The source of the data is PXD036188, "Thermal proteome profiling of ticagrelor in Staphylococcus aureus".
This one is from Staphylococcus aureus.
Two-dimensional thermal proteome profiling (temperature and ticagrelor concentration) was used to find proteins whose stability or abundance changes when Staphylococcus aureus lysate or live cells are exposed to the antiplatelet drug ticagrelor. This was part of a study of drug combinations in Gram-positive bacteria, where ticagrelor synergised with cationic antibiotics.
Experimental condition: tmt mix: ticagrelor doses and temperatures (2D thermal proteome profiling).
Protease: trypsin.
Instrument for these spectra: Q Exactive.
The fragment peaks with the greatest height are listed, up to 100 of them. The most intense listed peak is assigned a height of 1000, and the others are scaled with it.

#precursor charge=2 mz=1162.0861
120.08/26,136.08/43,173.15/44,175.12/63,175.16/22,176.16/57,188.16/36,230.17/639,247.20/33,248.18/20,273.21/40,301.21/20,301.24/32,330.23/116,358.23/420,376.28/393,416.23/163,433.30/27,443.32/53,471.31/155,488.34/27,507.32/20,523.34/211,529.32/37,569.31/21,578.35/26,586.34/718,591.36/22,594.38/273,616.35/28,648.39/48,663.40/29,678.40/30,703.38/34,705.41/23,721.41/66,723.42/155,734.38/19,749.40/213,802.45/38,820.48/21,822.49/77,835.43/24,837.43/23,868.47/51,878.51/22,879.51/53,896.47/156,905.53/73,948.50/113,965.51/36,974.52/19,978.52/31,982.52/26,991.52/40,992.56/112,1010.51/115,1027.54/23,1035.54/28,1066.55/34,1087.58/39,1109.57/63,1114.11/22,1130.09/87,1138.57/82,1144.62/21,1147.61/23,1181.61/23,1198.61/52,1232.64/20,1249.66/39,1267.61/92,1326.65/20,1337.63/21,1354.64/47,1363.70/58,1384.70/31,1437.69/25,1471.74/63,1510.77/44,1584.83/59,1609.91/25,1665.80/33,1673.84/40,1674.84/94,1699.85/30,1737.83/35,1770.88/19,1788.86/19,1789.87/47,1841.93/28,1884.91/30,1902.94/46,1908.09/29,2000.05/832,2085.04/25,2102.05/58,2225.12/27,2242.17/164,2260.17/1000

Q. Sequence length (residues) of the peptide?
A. Peptide length = 15 residues.

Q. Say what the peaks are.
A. y1 (376.28); y2 (523.34); y3 (594.38); y4 (723.42); y5 (822.49); y12 (1737.83); b1 (358.23); b2 (471.31); b3 (586.34); b4 (749.40); b5 (896.47); b6 (1010.51); b7 (1138.57); b8 (1267.61); b9 (1354.64); y4-H2O (705.41); y6-CH4SO (905.53); y7-CH4SO (992.56); y9-CH4SO (1249.66); y10-CH4SO (1363.70); y11-CH4SO (1510.77); y12-CH4SO (1673.84); y13-CH4SO (1788.86); b3-NH3 (569.31); b9-NH3 (1337.63); b10-CH4SO (1437.69); b12-CH4SO (1665.80); a1 (330.23); a2 (443.32); a4 (721.41); a5 (868.47); a6 (982.52); a9 (1326.65); prec-CH4SO 2+ (1130.09); imm F (120.08); imm Y (136.08); tag ion (230.17)

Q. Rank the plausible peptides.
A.
1. [TMT6plex]-QLDYFNQESM[Oxidation]VEAFK[TMT6plex] - secure

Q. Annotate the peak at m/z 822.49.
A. The peak at m/z 822.49 belongs to y5, i.e. the last 5 residues (VEAFK), charge 1+.

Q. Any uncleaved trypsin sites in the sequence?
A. Missed cleavages: none.

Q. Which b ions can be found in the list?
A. b1, b2, b3, b4, b5, b6, b7, b8 and b9.

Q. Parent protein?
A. Nucleoside-diphosphate-sugar epimerase (qorB, A0AAN1ZPR7), residues 50 to 64 (shared; other genes: 7).